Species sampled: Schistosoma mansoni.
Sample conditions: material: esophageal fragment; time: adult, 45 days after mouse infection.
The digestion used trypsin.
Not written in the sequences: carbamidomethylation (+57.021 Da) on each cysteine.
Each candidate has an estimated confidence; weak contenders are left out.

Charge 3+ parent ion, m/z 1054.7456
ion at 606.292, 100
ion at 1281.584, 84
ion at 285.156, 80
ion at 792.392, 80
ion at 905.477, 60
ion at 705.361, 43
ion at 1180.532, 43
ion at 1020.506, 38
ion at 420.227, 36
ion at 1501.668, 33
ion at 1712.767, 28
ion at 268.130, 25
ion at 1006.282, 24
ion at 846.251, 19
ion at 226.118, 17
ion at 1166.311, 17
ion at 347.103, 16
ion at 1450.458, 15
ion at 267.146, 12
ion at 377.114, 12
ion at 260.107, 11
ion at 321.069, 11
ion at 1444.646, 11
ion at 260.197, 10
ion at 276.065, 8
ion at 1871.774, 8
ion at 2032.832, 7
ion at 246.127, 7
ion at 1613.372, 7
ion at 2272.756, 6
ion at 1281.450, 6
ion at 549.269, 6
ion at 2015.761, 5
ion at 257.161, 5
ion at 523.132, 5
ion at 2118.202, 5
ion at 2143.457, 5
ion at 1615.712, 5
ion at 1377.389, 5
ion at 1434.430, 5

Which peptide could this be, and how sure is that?
NAVCCSDGEHCCPNGYTCDLSVGECIK
Match probability: 99%

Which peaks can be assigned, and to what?
257.16 a3, 260.11 internal-VC, 260.20 y2, 267.15 b3-18, 268.13 b3-17, 276.07 internal-CD, 285.16 b3, 321.07 internal-CC, 347.10 internal-GEC, 377.11 internal-TCD, 420.23 y3, 523.13 internal-CCSD, 549.27 y4, 606.29 y5, 705.36 y6, 792.39 y7, 905.48 y8, 1020.51 y9, 1180.53 y10, 1281.58 y11, 1444.65 y12, 1450.46 b12, 1501.67 y13, 1615.71 y14, 1712.77 y15, 2032.83 y17

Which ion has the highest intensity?
The signal at m/z 606.292 corresponds to y5, namely the last 5 residues (GECIK), charge 1+.

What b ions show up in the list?
b3 and b12.

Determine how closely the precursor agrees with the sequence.
We calculate m/z 1054.7431, so the error is +2.3 ppm.